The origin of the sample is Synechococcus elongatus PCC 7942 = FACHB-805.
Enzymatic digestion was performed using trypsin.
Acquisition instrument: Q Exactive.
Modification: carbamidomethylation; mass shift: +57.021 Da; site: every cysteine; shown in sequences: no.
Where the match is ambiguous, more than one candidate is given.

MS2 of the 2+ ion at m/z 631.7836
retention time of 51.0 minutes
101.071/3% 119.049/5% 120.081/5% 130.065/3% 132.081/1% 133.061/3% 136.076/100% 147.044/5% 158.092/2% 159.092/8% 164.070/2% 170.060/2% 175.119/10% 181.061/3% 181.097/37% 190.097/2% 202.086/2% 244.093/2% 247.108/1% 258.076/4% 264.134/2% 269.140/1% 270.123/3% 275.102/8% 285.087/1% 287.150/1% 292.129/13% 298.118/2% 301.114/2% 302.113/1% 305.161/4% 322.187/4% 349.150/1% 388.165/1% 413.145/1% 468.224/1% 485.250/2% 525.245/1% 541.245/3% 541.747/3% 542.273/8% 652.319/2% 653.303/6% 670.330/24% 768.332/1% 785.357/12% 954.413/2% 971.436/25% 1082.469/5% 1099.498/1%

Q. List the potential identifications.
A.
* YQWDQGYFR - 0.99

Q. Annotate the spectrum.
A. Q immonium (101.07), F immonium (120.08), Y immonium (136.08), y1-NH3 (158.09), W immonium (159.09), y1 (175.12), int DQ (244.09), a2 (264.13), b2-NH3 (275.10), b2 (292.13), int DQG (301.11), int WD (302.11), y2-NH3 (305.16), y2 (322.19), int QGY (349.15), y3-NH3 (468.22), y3 (485.25), y4-NH3 (525.25), y8-H2O^2 (541.25), y8-H2O^2 isotope (541.75), y4 (542.27), y5-NH3 (653.30), y5 (670.33), y6-NH3 (768.33), y6 (785.36), y7-NH3 (954.41), y7 (971.44), y8-NH3 (1082.47), y8 (1099.50)

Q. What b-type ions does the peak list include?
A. b2.

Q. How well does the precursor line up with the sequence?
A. Taking 631.7831 as the calculated m/z, the error equals +0.8 ppm.